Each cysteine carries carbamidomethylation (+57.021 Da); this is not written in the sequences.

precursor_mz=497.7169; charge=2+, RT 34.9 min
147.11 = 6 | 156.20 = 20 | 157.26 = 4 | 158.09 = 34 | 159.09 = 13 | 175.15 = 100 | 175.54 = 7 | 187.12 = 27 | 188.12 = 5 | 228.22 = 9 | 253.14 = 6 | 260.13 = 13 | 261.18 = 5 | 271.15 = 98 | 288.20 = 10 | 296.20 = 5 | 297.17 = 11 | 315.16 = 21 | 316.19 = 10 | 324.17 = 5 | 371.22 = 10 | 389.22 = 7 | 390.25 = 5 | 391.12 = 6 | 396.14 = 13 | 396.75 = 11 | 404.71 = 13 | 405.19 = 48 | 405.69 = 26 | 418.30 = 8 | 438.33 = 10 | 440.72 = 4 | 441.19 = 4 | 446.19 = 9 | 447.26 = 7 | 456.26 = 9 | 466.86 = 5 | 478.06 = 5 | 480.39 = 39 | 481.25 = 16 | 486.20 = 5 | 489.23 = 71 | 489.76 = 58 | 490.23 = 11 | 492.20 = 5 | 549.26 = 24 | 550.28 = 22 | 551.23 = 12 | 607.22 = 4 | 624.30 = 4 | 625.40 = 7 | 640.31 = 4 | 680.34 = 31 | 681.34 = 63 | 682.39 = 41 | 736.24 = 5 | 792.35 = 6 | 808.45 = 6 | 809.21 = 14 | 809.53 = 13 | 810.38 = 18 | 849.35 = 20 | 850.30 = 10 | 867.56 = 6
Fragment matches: y1 at 147.11; y2 at 260.13; y3 at 389.22; y4 at 549.26; y5 at 680.34; y6 at 808.45; y6++ at 404.71; b2 at 187.12; b3 at 315.16; b4 at 446.19; y3-H2O at 371.22; b3-H2O at 297.17
Candidates, best first:
#1 DAQMCELK [99%]
Mods: only the fixed ones
Elemental formula: C39H67N11O15S2
Error: -6.7 ppm
Matched intensity: 16%
Protein match: Mesencephalic astrocyte-derived neurotrophic factor homolog (AB1Y20_011520, A0AB34IIG2)
Neutral mass: 993.419 Da
Residues whose order the peaks leave open: D1-A2

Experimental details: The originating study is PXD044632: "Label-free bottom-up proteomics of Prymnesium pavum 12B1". Species of origin: Prymnesium parvum. The sample: strain: 12B1; material: lyophilized cell pellet; extract: tryptic peptides (urea/SDS lysate). Enzyme used for proteolysis: trypsin. Spectra were acquired by CID fragmentation; the instrument was Orbitrap Fusion. MS2 resolution: low (0.5 m/z tolerance).